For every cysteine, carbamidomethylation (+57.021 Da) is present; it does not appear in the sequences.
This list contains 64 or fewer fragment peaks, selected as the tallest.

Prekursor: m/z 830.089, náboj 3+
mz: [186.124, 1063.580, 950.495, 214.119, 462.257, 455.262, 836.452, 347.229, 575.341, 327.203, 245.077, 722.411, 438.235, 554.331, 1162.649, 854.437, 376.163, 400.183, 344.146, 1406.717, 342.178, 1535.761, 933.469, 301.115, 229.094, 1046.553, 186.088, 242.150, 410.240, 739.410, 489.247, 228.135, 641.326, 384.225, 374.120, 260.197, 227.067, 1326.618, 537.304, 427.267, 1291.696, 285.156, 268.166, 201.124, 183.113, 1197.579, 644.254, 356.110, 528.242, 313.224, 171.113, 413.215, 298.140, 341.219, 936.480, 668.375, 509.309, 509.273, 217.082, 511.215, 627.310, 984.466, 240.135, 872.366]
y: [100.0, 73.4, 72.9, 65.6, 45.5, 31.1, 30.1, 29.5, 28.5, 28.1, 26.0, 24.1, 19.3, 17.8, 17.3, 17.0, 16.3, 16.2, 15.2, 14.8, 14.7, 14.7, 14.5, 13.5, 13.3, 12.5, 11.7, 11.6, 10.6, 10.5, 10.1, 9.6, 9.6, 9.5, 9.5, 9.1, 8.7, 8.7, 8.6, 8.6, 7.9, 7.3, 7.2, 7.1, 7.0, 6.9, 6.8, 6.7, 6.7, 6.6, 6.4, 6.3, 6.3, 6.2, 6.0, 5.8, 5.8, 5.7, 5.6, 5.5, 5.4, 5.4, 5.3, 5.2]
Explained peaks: 260.197: y2 +LK | 347.229: y3 +S | 462.257: y4 +D | 575.341: y5 +I | 722.411: y6 +F | 836.452: y7 +N | 950.495: y8 +N | 1063.580: y9 +L | 1162.649: y10 +V | 1291.696: y11 +E | 1406.717: y12 +D | 1535.761: y13 +E | 214.119: b2 +NV | 327.203: b3 +L | 384.225: b4 +G | 455.262: b5 +A | 554.331: b6 +V | 668.375: b7 +N | 739.410: b8 +A | 854.437: b9 +D | 1197.579: b12 +VED | 1326.618: b13 +E | 933.469: y8-NH3 | 1046.553: y9-NH3 | 438.235: b5-NH3 | 537.304: b6-NH3 | 936.480: b10-NH3 | 186.124: a2 | 427.267: a5 | 171.113: int(LG) | 183.113: int(SL-H2O) | 186.088: int(NA) | 201.124: int(SL) | 217.082: int(ED-CO) | 227.067: int(ED-H2O) | 228.135: int(LN) | 229.094: int(NN) | 242.150: int(LGA) | 245.077: int(ED) | 285.156: int(AVN) | 301.115: int(NAD) | 341.219: int(VLGA) | 342.178: int(LNN) | 344.146: int(DVE) | 356.110: int(EDE-H2O) | 374.120: int(EDE) | 376.163: int(NNF) | 400.183: int(VNAD) | 489.247: int(LNNF)
Ranked matches:
1. NVLGAVNADVEDEVLNNFIDSLK | 99%
Mods: none
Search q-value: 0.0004
Source protein: Large ribosomal subunit protein P2 (MAL3P3.19, O00806)
Protein's organism: Plasmodium falciparum

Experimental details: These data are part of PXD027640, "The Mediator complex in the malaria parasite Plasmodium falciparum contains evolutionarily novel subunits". The sample material stems from Plasmodium falciparum 3D7. Enzymatic digestion was performed using trypsin. The experiment used Q Exactive as its mass spectrometer.